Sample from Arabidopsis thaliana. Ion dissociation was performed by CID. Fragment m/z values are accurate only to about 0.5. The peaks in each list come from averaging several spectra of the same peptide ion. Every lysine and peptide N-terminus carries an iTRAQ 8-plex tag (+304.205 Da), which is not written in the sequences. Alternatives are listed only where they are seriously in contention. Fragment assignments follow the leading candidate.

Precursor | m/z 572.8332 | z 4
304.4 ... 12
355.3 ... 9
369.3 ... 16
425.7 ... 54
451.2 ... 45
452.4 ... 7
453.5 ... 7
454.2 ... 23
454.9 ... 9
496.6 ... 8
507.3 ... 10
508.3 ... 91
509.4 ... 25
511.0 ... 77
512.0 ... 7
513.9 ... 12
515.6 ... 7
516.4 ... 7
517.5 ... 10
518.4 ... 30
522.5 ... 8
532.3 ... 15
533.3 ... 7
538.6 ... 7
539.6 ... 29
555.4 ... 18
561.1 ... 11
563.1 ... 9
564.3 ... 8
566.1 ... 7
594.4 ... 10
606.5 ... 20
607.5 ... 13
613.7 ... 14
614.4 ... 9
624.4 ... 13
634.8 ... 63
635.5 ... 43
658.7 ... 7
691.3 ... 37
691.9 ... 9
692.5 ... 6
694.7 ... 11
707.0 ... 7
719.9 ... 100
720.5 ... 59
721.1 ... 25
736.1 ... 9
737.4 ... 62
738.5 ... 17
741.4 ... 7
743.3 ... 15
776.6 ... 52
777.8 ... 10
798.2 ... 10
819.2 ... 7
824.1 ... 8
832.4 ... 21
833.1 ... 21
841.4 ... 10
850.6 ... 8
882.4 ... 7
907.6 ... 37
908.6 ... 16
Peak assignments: 304.4 = y3++, 451.2 = y1, 508.3 = y2, 509.4 = y2 M+1, 539.6 = b8++, 606.5 = y8++, 624.4 = b3, 634.8 = y9++, 691.3 = y10++, 719.9 = y11++, 737.4 = b4, 738.5 = b4 M+1, 741.4 = b11++, 776.6 = y12++, 798.2 = b12++, 824.1 = y13-H2O++, 832.4 = b5-H2O or b13-H2O++, 833.1 = y13++, 841.4 = b13++, 850.6 = b5, 907.6 = b6, 908.6 = b6 M+1
Assignment: FDGILGLGFQEISVGK 99%
Modified residues: only the fixed ones; Elemental formula: C92[13C]14H170N24[15N]2O29; Calculated mass: 2287.3037 Da; Protein match: Aspartic proteinase A1 (APA1, O65390)